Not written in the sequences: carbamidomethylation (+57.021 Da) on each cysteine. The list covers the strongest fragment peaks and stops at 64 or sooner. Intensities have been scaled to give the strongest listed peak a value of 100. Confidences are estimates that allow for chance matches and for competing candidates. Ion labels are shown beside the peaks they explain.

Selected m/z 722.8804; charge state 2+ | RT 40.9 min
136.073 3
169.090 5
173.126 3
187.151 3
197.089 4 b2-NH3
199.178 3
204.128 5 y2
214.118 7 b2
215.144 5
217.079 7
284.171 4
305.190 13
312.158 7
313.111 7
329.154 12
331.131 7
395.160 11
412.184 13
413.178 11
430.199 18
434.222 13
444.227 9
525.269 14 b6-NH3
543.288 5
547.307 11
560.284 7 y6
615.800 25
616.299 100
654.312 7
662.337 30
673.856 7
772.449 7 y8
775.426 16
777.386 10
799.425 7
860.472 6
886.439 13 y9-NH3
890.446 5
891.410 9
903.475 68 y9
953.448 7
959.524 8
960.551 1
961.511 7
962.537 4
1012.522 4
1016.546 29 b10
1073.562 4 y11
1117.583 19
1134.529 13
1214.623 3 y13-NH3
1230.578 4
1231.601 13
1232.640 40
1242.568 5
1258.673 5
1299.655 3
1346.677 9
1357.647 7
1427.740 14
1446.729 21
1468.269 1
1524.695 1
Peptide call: NVSAAVMVLMAPGGK
How sure: very high, 99%
Modified residues: none; Calculated monoisotopic mass: 1443.7578 Da; Error: -8.0 ppm; Share of listed intensity explained: 22%; Observed mass: 1443.746 Da; Order taken from the database: N1-V2, S3-A4, A5-V6, V8-L9, A11-G13, G14-K15

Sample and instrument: Cleavage enzyme: trypsin.